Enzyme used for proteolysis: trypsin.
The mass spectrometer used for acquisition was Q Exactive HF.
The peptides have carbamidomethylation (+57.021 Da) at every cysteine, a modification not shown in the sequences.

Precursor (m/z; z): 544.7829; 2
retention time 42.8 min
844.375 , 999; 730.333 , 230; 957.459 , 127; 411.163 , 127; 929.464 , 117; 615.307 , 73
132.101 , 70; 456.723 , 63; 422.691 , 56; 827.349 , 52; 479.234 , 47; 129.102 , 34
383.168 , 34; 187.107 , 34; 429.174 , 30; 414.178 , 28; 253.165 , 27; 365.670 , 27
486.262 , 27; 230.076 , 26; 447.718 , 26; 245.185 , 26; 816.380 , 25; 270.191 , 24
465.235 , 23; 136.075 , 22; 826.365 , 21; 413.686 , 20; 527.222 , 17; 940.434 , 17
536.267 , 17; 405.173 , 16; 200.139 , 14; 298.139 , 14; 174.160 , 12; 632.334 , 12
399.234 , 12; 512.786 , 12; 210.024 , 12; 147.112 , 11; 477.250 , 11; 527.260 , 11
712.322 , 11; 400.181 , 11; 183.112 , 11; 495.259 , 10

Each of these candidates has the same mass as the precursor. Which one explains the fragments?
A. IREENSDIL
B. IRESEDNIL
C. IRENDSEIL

(B)
b and y ions matched to peaks: 8 for A, 12 for B and 8 for C.

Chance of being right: 0.99
Assigned peaks: y(1) = 132.101 | int(DN) = 230.076 | y(2) = 245.185 | b(2)-NH3 = 253.165 | b(2) = 270.191 | b(6)++ = 365.670 | b(3) = 399.234 | b(7)-H2O++ = 413.686 | b(7)-NH3++ = 414.178 | b(7)++ = 422.691 | b(8)++ = 479.234 | b(4) = 486.262 | precursor-NH3++ = 536.267 | b(5) = 615.307 | b(6)-H2O = 712.322 | b(6) = 730.333 | a(7) = 816.380 | b(7)-H2O = 826.365 | b(7)-NH3 = 827.349 | b(7) = 844.375 | a(8) = 929.464 | b(8)-NH3 = 940.434 | b(8) = 957.459